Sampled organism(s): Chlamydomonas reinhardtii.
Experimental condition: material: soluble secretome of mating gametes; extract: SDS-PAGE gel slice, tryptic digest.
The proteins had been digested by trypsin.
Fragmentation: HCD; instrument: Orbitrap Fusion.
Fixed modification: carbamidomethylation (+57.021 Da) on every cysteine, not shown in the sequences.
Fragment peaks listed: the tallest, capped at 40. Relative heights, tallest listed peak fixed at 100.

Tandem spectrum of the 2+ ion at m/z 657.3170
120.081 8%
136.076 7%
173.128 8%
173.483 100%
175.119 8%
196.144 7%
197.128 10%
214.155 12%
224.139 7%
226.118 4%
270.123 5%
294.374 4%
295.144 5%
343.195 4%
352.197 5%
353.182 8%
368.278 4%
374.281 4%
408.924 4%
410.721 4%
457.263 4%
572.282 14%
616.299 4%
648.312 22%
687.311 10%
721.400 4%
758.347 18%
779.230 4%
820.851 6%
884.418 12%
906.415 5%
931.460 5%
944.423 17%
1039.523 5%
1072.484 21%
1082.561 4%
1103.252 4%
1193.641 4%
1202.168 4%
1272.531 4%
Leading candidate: QIQWADAYYR (high, 99%)
Monoisotopic mass: 1312.6200 Da
Precursor mass error: -0.4 ppm
Order not fixed by the main ion series: Q1-I2, A7-Y9
Interpreted peaks:
136.076: immonium Y
175.119: y1
214.155: a2
224.139: b2-H2O
352.197: b3-H2O
353.182: b3-NH3
572.282: y4
648.312: parent-H2O++
687.311: y5
758.347: y6
944.423: y7
1072.484: y8